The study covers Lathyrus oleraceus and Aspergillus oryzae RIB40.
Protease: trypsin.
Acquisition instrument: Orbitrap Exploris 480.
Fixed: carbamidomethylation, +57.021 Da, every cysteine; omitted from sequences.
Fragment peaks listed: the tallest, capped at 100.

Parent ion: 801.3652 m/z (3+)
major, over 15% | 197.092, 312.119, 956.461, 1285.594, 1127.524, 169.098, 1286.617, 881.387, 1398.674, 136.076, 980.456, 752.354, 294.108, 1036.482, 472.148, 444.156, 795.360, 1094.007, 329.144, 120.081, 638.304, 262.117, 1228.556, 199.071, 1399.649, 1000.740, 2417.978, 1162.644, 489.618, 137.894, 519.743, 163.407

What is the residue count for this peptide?
Residues: 21.

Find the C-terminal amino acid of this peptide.
R (arginine).

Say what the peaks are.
{"y17^2": 956.461, "y11": 1285.594, "y9": 1127.524, "y7": 881.387, "y12": 1398.674, "y8": 980.456, "y6": 752.354, "y18^2": 1036.482, "parent-H2O^3": 795.360, "y19^2": 1094.007, "imm F": 120.081, "y5": 638.304, "y10": 1228.556}

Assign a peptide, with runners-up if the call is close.
KSDCPDSTLLGTFVENHDNPR, highly likely

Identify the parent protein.
Alpha-amylase A type-1/2 (amy1, P0C1B3, Aspergillus oryzae), residues 301 to 321; the same sequence is also encoded elsewhere (other genes: 1).